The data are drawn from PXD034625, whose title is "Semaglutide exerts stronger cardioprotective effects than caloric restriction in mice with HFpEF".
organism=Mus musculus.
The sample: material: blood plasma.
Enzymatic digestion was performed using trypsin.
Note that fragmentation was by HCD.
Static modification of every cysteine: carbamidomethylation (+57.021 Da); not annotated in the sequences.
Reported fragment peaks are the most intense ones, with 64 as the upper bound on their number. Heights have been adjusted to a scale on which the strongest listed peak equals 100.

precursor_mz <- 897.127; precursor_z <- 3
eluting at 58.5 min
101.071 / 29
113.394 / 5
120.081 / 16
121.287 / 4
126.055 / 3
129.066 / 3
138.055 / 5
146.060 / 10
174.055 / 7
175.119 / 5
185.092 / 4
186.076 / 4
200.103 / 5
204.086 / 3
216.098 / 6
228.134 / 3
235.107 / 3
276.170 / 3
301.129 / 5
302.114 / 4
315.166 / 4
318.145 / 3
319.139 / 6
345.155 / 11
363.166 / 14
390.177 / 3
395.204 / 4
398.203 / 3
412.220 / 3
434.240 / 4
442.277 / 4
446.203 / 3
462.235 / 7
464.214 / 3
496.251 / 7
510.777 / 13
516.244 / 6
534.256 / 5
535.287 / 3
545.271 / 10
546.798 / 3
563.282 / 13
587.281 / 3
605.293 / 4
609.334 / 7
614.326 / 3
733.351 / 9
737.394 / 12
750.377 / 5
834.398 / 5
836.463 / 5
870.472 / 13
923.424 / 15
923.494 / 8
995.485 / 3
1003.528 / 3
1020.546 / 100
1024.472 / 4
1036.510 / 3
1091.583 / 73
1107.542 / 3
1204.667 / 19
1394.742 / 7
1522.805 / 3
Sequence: FSQVTPTSFTAQW(+3.99)IAPSVQLTGYR
Probability: 0.90
PTMs: oxidation to kynurenine on W13; Chemical formula: C123H185N31O37; Observed mass: 2688.359 Da; Residues the ladder does not order: F1-S2, P6-F9, T10-A11, G22-Y23
Peak assignments:
101.071 / 29 "imm Q"
113.394 / 5 "?"
120.081 / 16 "imm F"
121.287 / 4 "?"
126.055 / 3 "?"
129.066 / 3 "?"
138.055 / 5 "?"
146.060 / 10 "?"
174.055 / 7 "?"
175.119 / 5 "y1"
185.092 / 4 "PS internal"
186.076 / 4 "?"
200.103 / 5 "AQ internal"
204.086 / 3 "?"
216.098 / 6 "SQ internal"
228.134 / 3 "QV internal"
235.107 / 3 "b2"
276.170 / 3 "?"
301.129 / 5 "?"
302.114 / 4 "?"
315.166 / 4 "SQV internal"
318.145 / 3 "?"
319.139 / 6 "QW(+3.99) internal"
345.155 / 11 "b3-H2O"
363.166 / 14 "b3"
390.177 / 3 "AQW(+3.99) internal"
395.204 / 4 "y3"
398.203 / 3 "?"
412.220 / 3 "PSVQ internal"
434.240 / 4 "a4"
442.277 / 4 "?"
446.203 / 3 "?"
462.235 / 7 "b4"
464.214 / 3 "?"
496.251 / 7 "y4"
510.777 / 13 "y9(2+)"
516.244 / 6 "?"
534.256 / 5 "PTSFT internal"
535.287 / 3 "a5"
545.271 / 10 "b5-H2O"
546.798 / 3 "?"
563.282 / 13 "b5"
587.281 / 3 "?"
605.293 / 4 "PTSFTA internal"
609.334 / 7 "y5"
614.326 / 3 "?"
733.351 / 9 "?"
737.394 / 12 "y6"
750.377 / 5 "?"
834.398 / 5 "?"
836.463 / 5 "y7"
870.472 / 13 "?"
923.424 / 15 "?"
923.494 / 8 "y8"
995.485 / 3 "b9"
1003.528 / 3 "y9-NH3"
1020.546 / 100 "y9"
1024.472 / 4 "?"
1036.510 / 3 "?"
1091.583 / 73 "y10"
1107.542 / 3 "?"
1204.667 / 19 "y11"
1394.742 / 7 "y12"
1522.805 / 3 "y13"